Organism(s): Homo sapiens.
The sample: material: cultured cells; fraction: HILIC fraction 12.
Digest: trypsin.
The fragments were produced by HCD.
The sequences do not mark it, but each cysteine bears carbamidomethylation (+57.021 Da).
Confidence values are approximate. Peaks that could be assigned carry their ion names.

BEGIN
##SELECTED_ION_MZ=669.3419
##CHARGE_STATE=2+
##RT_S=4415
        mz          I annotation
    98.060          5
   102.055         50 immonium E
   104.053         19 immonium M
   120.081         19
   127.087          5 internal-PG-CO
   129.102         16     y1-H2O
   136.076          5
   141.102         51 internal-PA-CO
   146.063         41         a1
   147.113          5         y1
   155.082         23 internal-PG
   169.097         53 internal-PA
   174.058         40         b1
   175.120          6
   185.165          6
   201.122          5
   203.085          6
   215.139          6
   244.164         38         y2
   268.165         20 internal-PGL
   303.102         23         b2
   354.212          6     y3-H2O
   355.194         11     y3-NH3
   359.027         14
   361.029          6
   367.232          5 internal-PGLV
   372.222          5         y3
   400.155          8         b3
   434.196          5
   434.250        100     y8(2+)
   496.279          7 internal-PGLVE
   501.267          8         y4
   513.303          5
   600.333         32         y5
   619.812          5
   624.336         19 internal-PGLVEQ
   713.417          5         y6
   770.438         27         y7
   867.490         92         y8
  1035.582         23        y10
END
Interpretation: (ac)-MEPAPGLVEQPK
Probability correct: 0.99
Lower-ranked matches: none found
Molecular formula: C59H96N14O19S; Bonds covered: 11 of 11; Source protein: Probable inactive tRNA-specific adenosine deaminase-like protein 3 (ADAT3, Q96EY9); Residues the ladder does not order: none